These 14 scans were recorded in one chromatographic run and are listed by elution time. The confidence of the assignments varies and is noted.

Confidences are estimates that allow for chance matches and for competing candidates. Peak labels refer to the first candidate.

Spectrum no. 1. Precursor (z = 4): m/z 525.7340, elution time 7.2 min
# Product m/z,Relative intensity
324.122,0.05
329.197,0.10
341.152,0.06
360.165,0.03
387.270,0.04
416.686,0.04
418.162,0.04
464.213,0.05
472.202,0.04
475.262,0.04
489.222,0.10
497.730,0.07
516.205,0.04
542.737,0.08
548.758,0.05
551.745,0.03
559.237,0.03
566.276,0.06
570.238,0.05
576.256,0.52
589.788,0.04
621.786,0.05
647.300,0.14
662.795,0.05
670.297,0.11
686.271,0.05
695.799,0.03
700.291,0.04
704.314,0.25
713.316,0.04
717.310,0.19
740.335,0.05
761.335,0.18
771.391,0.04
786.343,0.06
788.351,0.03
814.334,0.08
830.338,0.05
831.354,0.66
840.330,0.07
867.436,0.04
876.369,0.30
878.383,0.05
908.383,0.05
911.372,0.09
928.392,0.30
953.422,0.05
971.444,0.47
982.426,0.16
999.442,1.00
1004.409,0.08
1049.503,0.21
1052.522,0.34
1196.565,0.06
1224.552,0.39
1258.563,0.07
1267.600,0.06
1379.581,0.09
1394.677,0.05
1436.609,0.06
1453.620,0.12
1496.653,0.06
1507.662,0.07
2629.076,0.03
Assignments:
ion	m/z
y3	329.197
y4	489.222
y5	576.256
y6	647.300
y7	704.314
y8	761.335
y9	876.369
y10	1004.409
b5	717.310
b6	831.354
b7	928.392
b8	999.442
b9++	548.758
b10	1224.552
b11++	670.297
b13	1453.620
y4-NH3	472.202
y5-NH3	559.237
y11-NH3++	542.737
b5-NH3	700.291
b6-NH3	814.334
b7-NH3	911.372
b8-NH3	982.426
b12-NH3	1379.581
b13-NH3	1436.609
b14-NH3	1507.662
a8	971.444
a10	1196.565
What it could be:
1. RREC[Carbamidomethyl]DNPAPQN[Deamidated]GGASC[Carbamidomethyl]PGR, 99%
Modifications: carbamidomethylation on C4, deamidation on N11 and carbamidomethylation on C16; Precursor error: +2.3 ppm; Bond coverage: 12 of 18; Protein match: Complement component C8 alpha chain (C8A, P07357); Order not shown by the fragments: R1-D5, P17-R19

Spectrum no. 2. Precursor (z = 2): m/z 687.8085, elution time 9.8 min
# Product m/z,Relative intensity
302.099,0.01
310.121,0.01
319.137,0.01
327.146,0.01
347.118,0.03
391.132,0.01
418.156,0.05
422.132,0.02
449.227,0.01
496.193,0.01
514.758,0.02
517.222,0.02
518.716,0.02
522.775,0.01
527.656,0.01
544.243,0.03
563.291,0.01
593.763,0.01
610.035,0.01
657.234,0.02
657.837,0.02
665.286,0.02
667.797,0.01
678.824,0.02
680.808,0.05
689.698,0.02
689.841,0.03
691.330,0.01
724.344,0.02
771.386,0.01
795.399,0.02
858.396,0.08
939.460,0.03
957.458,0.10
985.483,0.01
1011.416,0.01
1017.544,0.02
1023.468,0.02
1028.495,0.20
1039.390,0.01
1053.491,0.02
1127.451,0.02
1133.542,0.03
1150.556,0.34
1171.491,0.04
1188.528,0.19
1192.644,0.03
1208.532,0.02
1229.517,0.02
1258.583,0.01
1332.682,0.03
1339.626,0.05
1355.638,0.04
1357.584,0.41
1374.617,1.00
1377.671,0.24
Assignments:
ion	m/z
y7	858.396
y8	957.458
y9	1028.495
y9++	514.758
y10	1188.528
b2	347.118
b3	418.156
b4	517.222
b9	1127.451
y8-H2O	939.460
y10-NH3	1171.491
p	1374.617
What it could be:
1. WC[Carbamidomethyl]AVSEH[Carbamidomethyl]EATK, 45%
2. WC[Carbamidomethyl]AVSE[Carbamidomethyl]HEATK, 15%
3. WC[Carbamidomethyl]AVSEHE[Carbamidomethyl]ATK, 15%
The site of the modification is ambiguous.

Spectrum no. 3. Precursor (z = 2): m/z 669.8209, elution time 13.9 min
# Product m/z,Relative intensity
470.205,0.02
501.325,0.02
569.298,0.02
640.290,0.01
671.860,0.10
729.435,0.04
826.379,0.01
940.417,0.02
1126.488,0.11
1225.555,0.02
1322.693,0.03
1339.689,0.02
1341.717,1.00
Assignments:
ion	m/z
y3	470.205
y7	826.379
y8	940.417
y10	1126.488
y11	1225.555
What it could be:
1. LVN[Deamidated]ANGEAVYC[Carbamidomethyl]K, 75%
2. LVNAN[Deamidated]GEAVYC[Carbamidomethyl]K, 15%
The site of the modification is ambiguous.

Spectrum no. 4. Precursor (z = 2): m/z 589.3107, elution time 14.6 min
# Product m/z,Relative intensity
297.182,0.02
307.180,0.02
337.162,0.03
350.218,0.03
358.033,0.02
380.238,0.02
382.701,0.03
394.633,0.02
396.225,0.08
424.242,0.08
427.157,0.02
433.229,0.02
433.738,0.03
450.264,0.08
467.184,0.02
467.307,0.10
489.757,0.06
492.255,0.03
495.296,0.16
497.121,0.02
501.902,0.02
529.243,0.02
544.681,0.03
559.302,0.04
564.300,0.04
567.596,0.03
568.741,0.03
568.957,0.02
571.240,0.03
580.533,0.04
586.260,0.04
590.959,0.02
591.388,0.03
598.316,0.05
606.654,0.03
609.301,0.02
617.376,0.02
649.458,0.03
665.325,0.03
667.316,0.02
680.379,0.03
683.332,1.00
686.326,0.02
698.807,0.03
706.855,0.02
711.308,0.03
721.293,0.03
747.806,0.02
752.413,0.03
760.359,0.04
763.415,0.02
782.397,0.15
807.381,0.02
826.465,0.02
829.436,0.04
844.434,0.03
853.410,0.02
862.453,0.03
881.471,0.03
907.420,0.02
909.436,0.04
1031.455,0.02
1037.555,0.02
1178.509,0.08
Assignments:
ion	m/z
y6	683.332
y7	782.397
y8	881.471
y9++	489.757
b5	396.225
b6	495.296
What it could be:
1. AAGPVVPPC[Carbamidomethyl]PGR, 75%

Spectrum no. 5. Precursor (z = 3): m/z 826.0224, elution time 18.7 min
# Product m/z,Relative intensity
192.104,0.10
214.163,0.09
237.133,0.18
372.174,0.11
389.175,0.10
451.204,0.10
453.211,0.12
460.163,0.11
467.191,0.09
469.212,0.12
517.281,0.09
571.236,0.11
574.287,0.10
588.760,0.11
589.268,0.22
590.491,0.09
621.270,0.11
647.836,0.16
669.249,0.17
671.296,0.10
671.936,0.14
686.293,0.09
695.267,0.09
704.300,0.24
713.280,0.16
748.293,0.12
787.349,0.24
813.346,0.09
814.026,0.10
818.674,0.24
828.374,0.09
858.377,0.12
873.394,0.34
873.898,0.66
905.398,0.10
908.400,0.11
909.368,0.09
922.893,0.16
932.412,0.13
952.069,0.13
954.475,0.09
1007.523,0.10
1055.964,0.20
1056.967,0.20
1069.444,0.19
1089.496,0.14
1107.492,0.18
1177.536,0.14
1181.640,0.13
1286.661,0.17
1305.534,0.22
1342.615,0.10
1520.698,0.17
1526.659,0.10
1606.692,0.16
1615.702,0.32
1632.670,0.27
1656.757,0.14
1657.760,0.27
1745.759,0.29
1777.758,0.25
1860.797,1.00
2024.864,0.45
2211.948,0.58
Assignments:
ion	m/z
y6	787.349
y7	858.377
y10	1089.496
y11++	588.760
y12	1305.534
y16	1745.759
y16++	873.394
y17	1860.797
y19++	1055.964
y19+++	704.300
y20	2211.948
b6-H2O	713.280
SHID internal	453.211
y16++ isotope	873.898
What it could be:
1. YTTSYDPELTESSGSASHIDC[Carbamidomethyl]R, 75%

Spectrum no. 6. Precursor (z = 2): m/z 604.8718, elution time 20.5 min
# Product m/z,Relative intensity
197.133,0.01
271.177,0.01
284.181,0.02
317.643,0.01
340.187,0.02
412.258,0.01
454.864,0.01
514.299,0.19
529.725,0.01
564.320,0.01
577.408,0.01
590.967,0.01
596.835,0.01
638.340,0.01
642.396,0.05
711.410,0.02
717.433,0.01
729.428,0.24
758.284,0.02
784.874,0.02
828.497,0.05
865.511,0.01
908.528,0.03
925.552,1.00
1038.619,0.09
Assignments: nothing assigned
What it could be: unassigned

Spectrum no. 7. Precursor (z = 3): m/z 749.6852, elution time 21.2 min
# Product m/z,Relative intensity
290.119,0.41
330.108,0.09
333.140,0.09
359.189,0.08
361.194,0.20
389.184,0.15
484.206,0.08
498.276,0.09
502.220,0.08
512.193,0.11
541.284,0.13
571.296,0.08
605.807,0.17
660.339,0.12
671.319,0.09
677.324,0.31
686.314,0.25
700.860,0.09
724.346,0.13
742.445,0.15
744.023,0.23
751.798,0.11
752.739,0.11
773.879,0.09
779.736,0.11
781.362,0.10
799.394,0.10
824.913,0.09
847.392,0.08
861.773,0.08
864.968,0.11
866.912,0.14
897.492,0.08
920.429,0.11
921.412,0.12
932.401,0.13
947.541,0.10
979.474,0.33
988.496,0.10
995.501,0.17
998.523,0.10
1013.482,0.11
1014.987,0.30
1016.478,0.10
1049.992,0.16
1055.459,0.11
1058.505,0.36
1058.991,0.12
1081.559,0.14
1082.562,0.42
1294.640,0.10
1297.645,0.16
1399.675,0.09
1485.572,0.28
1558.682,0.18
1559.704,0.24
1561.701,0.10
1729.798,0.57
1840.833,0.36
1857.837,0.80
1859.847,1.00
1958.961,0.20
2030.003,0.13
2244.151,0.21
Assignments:
ion	m/z
y6	686.314
y7	799.394
y9	995.501
y10	1082.562
y13	1399.675
y14	1559.704
y16	1729.798
y18++	979.474
y19++	1014.987
y20++	1058.505
b3	290.119
b4	389.184
b15	1561.701
y17-H2O	1840.833
y17-NH3++	921.412
y20-NH3++	1049.992
a4	361.194
What it could be:
1. MSAVEGIC[Carbamidomethyl]TSESPVIDHQ[Deamidated]GTK, 85%
Modifications: carbamidomethylation on C8 and deamidation on Q18; Precursor error: +6.3 ppm; Bond coverage: 11 of 20; Protein match: Complement C5 (C5, P01031); Order not shown by the fragments: G6-I7, T9-E11, P13-V14, D16-K21

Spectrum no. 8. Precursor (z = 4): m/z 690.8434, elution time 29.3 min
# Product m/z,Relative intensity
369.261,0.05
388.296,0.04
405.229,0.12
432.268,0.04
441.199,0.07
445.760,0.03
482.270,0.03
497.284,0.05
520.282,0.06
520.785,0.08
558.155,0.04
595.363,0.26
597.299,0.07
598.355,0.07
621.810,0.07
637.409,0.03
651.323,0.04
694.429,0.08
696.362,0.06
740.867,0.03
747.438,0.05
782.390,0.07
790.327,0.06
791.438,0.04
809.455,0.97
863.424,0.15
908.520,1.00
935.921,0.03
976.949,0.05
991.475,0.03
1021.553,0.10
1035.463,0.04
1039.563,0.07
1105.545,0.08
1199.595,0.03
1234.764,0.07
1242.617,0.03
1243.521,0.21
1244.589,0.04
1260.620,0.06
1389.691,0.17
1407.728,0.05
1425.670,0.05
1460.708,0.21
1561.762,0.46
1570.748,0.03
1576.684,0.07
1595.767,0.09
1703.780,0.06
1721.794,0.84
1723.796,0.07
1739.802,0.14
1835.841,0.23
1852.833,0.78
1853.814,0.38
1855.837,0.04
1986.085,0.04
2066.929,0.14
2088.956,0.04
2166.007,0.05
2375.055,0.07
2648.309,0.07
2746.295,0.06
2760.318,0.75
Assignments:
ion	m/z
y3	388.296
y6	747.438
y9	1105.545
y10	1242.617
y10++	621.810
y11	1389.691
y12	1460.708
y13	1561.762
y14	1721.794
y15	1852.833
y17	2066.929
y18	2166.007
b3	369.261
b5	595.363
b6	694.429
b7	809.455
b7++	405.229
b8	908.520
b9	1039.563
b9++	520.282
b10	1199.595
y14-H2O	1703.780
y15-NH3	1835.841
y20-NH3	2375.055
b7-H2O	791.438
b8-H2O++	445.760
b9-H2O	1021.553
PEVD internal	441.199
VRPE internal	482.270
What it could be:
1. LVRPEVDVMC[Carbamidomethyl]TAFHDNEET[Dehydrated]FLKK, 45%
2. LVRPEVDVMC[Carbamidomethyl]TAFHDNEE[Dehydrated]TFLKK, 20%
3. LVRPEVDVMC[Carbamidomethyl]TAFHD[Dehydrated]NEETFLKK, 10%
4. LVRPEVDVMC[Carbamidomethyl]TAFHDNE[Dehydrated]ETFLKK, 10%
The site of the modification is ambiguous.
Protein match: Albumin (ALB, P02768)

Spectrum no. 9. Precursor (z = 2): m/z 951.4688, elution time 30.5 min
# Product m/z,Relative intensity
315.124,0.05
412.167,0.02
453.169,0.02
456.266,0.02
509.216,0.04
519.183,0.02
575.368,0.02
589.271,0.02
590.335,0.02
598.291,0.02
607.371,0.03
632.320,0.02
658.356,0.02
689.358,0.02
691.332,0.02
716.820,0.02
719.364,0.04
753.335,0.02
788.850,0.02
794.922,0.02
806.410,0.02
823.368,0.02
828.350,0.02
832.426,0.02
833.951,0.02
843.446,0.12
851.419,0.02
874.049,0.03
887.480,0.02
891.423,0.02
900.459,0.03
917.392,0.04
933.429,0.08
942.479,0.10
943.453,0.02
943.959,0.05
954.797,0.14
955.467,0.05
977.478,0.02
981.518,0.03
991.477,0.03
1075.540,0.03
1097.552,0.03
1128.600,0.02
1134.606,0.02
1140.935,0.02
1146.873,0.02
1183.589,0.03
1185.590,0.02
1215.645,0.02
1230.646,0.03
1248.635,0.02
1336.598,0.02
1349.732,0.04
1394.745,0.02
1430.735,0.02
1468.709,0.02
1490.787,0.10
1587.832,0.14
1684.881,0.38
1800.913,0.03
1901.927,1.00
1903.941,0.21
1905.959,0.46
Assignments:
ion	m/z
y5	607.371
y9	981.518
y11	1183.589
y14	1490.787
y15	1587.832
y16	1684.881
b4	412.167
b5	509.216
b7	719.364
y16-H2O++	833.951
p-H2O++	942.479
p	1901.927
What it could be:
1. C[Carbamidomethyl]GPPPPISN[Deamidated]GDTTSFLLK, 70%

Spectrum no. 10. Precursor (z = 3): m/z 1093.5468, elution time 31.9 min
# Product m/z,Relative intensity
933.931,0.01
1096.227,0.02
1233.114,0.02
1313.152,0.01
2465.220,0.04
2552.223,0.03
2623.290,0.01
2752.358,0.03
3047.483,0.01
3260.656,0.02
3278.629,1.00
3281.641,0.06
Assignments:
ion	m/z
y16++	933.931
y22	2465.220
y22++	1233.114
y23	2552.223
y24	2623.290
y25	2752.358
b28	3047.483
p	3278.629
What it could be:
1. VSVQLEASPAFLAVPVEKEQAPHC[Carbamidomethyl]IC[Carbamidomethyl]AN[Deamidated]GR, 55%

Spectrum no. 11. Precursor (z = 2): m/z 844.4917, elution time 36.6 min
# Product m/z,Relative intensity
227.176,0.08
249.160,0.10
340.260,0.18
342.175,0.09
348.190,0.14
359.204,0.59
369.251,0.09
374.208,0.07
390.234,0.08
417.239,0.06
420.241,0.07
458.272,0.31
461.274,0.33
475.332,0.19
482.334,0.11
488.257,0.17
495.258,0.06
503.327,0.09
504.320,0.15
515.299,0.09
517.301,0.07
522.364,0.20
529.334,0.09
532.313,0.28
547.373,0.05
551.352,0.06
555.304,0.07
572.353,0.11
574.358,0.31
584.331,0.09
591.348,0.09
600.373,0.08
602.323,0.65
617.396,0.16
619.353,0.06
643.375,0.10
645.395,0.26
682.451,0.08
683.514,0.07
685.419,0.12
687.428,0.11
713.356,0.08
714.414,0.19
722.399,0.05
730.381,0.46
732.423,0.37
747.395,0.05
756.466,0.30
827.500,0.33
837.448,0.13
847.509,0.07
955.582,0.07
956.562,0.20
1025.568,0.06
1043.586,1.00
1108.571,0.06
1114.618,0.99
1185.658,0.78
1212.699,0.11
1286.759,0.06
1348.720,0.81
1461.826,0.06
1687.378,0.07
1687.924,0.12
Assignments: nothing assigned
What it could be: unknown

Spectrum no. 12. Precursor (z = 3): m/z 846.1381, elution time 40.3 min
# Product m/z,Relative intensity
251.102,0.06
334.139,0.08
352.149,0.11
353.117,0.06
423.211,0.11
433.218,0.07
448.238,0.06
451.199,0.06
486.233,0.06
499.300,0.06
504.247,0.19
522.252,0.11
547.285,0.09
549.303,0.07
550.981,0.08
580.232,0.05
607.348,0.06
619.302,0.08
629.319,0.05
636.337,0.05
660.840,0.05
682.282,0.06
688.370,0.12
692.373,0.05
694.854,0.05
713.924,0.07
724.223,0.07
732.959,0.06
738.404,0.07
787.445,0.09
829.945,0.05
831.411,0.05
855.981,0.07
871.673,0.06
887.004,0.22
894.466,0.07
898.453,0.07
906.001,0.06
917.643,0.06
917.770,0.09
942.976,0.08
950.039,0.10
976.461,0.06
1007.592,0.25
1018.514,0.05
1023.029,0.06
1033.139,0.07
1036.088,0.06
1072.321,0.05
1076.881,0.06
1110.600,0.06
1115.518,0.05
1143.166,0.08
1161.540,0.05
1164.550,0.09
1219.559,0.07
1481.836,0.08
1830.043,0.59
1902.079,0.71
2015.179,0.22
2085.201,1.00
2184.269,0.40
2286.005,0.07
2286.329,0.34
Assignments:
ion	m/z
y13++	713.924
y18	1902.079
y19	2015.179
y22	2286.329
b2	251.102
b3	352.149
b5	522.252
b11	1110.600
b3-H2O	334.139
b4-H2O	433.218
b5-H2O	504.247
b7-H2O	688.370
What it could be:
1. SYTVAIAGYALAQMGRLKGPLLN[Deamidated]K, 30%
2. SYTVAIAGYALAQMGRLKGPLLNK picked at isotope +1, 20%
3. SYTVAIAGYALAQ[Deamidated]MGRLKGPLLNK, 5%

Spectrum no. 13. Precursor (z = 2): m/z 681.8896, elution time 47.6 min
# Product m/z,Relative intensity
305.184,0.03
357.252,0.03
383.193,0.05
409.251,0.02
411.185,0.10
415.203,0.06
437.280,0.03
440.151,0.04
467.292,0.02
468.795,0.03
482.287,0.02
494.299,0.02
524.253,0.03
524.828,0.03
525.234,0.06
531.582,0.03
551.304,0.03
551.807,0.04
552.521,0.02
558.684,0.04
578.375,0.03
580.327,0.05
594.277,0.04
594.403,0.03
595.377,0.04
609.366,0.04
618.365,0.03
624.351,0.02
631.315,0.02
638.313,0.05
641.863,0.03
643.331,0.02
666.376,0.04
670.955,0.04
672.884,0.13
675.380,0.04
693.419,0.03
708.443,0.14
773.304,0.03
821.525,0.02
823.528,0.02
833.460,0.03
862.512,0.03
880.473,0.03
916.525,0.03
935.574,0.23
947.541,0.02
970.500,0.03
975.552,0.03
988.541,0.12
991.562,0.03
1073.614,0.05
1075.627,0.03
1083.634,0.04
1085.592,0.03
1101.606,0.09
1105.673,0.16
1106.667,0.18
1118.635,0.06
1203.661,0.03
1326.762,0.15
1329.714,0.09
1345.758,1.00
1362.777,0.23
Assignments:
ion	m/z
y3	357.252
y4	494.299
y6	708.443
y7	821.525
y8	935.574
y9++	524.828
y10	1105.673
b4-NH3	411.185
b5-H2O	524.253
b5-NH3	525.234
b6-NH3	638.313
b10-H2O	1101.606
b10-H2O++	551.304
b10-NH3++	551.807
p-H2O++	672.884
p	1362.777
y10 isotope	1106.667
What it could be:
1. QEGINILTHLPK, 99%
Modifications: none; Precursor error: -1.5 ppm; Bond coverage: 7 of 11; Protein match: Complement C5 (C5, P01031); Termini: one end was not made by the enzyme; Order not shown by the fragments: Q1-E2, L7-T8, L10-K12

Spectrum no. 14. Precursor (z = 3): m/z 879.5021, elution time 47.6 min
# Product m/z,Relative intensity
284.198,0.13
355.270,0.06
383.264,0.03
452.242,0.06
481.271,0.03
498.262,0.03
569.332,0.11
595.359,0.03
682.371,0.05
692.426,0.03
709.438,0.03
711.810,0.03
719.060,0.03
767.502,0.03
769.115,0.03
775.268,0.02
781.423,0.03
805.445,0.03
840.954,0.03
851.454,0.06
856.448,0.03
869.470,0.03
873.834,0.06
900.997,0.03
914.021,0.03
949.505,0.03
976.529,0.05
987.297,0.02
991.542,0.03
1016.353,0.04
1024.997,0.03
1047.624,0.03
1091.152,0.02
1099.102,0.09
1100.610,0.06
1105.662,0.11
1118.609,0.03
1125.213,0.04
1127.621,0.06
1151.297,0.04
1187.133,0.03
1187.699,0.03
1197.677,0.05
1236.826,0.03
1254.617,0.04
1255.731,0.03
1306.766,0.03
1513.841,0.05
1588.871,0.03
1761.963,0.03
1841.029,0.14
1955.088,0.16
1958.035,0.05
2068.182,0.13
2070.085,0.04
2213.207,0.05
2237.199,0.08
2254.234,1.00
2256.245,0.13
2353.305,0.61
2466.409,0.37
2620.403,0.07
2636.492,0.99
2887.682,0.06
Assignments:
ion	m/z
y5	595.359
y10	1105.662
y18	1955.088
y19	2068.182
y20++	1099.102
y21	2254.234
y21++	1127.621
y22	2353.305
y23	2466.409
b3	284.198
b4	383.264
b6	569.332
b16	1588.871
y16-NH3++	869.470
y21-NH3	2237.199
y21-H2O++	1118.609
b15-H2O	1513.841
a4	355.270
p-NH3+++	873.834
p	2636.492
What it could be:
1. GLLVGEILSAVLSQEGINILTHLPK plus a sodium ion in place of a proton (+21.982 Da), site not determined, 40%

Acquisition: The sample analysed here came from Homo sapiens. The study asks which factors drive structural valve deterioration of bioprosthetic heart valves fixed with ethylene glycol diglycidyl ether (EGDE) instead of glutaraldehyde. Proteomes of EGDE-treated bioprosthetic valves explanted because of structural valve deterioration were compared with native aortic valves excised for calcific aortic valve disease. Peptides were produced with trypsin as the protease. Mass spectrometer: maXis.